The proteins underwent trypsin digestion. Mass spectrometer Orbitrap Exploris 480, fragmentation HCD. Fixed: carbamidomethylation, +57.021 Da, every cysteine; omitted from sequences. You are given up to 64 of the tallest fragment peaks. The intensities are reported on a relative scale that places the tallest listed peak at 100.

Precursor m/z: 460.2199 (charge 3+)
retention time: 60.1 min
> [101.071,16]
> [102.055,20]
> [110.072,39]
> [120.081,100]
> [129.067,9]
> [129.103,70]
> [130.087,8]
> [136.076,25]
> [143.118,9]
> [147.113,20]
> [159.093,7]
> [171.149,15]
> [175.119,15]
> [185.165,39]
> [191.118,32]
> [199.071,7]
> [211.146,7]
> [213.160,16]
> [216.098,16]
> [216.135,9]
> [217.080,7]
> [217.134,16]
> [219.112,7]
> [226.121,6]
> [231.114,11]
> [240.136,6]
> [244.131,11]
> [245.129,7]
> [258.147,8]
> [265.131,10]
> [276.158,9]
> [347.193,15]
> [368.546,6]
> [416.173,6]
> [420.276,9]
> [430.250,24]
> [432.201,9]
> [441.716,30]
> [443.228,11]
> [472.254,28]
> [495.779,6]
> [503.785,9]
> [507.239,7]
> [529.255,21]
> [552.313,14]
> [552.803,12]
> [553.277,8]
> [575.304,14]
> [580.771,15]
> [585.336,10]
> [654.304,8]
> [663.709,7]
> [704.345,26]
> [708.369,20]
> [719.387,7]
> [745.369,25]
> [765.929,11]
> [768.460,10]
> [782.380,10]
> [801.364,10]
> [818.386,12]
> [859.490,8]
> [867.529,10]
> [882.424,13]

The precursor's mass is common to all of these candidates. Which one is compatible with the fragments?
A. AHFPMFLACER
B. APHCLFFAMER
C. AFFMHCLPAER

C
Ion matches (b and y): 2 for A, 2 for B and 10 for C.

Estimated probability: 0.99
Ion assignments: 120.081 [imm. F], 110.072 [imm. H], 191.118 [a2], 441.716 [y7^2], 472.254 [y4], 745.369 [y6], 102.055 [imm. E], 175.119 [y1], 580.771 [y9^2], 882.424 [y7], 585.336 [y5], 654.304 [y10^2], 507.239 [y8^2], 219.112 [b2], 416.173 [internal-FMH]